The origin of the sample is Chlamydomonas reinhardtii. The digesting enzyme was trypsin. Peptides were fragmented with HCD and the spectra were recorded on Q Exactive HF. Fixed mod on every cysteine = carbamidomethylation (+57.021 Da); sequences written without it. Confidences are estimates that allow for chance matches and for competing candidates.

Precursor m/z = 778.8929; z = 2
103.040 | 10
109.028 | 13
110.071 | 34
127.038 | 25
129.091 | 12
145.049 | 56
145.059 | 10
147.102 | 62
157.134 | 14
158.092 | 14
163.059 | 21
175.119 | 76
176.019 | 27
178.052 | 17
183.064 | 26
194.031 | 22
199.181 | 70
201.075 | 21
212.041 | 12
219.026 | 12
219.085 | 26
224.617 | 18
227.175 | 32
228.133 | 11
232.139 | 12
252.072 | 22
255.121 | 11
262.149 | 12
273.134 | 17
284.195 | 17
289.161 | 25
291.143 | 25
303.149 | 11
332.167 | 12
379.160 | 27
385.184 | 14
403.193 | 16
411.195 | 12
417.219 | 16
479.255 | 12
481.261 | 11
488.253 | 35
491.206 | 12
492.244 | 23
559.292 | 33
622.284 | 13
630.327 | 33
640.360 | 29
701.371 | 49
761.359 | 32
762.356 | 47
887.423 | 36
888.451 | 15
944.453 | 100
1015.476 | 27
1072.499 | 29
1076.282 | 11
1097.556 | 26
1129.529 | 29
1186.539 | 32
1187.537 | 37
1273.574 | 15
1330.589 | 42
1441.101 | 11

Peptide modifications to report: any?
No, none to report.

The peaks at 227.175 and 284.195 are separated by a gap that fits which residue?
The two peaks differ by 57.020; this matches glycine (G), residue mass 57.021.

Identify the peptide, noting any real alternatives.
* LLGSGGGAGGEAAAAQGGR (confident, 99%)

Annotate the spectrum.
145.059 is int(GS); 158.092 is y(1)-NH3; 175.119 is y(1); 199.181 is a(2); 227.175 is b(2); 232.139 is y(2); 284.195 is b(3); 289.161 is y(3); 417.219 is y(4); 488.253 is y(5); 559.292 is y(6); 630.327 is y(7); 701.371 is y(8); 887.423 is y(10); 944.453 is y(11); 1015.476 is y(12); 1072.499 is y(13); 1129.529 is y(14); 1186.539 is y(15); 1187.537 is y(15) 13C; 1273.574 is y(16); 1330.589 is y(17)

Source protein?
C2 domain-containing protein (CHLRE_06g254850v5, A0A2K3DM86), residues 575 to 593.

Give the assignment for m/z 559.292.
The peak at m/z 559.292 is y(6): the last 6 residues (AAQGGR), charge 1+.